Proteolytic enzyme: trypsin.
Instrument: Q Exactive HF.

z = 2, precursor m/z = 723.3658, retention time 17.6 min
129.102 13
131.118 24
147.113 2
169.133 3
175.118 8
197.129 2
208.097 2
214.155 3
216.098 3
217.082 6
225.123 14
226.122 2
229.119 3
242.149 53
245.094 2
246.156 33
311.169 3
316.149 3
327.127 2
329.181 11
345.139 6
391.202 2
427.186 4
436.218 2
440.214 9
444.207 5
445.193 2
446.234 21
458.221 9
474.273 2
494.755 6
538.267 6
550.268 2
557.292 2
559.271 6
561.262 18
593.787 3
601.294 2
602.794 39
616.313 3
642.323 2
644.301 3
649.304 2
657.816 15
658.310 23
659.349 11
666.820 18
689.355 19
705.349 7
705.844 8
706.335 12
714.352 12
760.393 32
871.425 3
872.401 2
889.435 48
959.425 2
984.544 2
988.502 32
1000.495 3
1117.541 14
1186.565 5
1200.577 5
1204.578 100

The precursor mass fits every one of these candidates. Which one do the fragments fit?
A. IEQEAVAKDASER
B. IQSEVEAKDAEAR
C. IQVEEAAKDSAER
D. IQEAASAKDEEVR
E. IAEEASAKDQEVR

B, IQSEVEAKDAEAR. Matches among the b and y ions: 4 for A, 20 for B, 6 for C, 6 for D and 4 for E.

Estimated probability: 99%
Annotated peaks: 175.118 is y(1); 214.155 is a(2); 216.098 is QS internal; 217.082 is SE internal; 225.123 is b(2)-17; 229.119 is EV internal; 242.149 is b(2); 246.156 is y(2); 311.169 is b(3)-18; 316.149 is SEV internal; 327.127 is QSE-18 internal; 329.181 is b(3); 345.139 is QSE internal; 436.218 is y(8)-18^2; 440.214 is b(4)-18; 444.207 is QSEV internal; 445.193 is SEVE internal; 446.234 is y(4); 458.221 is b(4); 494.755 is y(9)^2; 550.268 is y(10)-18^2; 557.292 is b(5); 559.271 is y(10)^2; 561.262 is y(5); 593.787 is y(11)-18^2; 602.794 is y(11)^2; 657.816 is y(12)-18^2; 658.310 is y(12)-17^2; 666.820 is y(12)^2; 689.355 is y(6); 714.352 is precursor-18^2; 760.393 is y(7); 871.425 is y(8)-18; 872.401 is y(8)-17; 889.435 is y(8); 988.502 is y(9); 1000.495 is b(9); 1117.541 is y(10); 1186.565 is y(11)-18; 1200.577 is b(11); 1204.578 is y(11)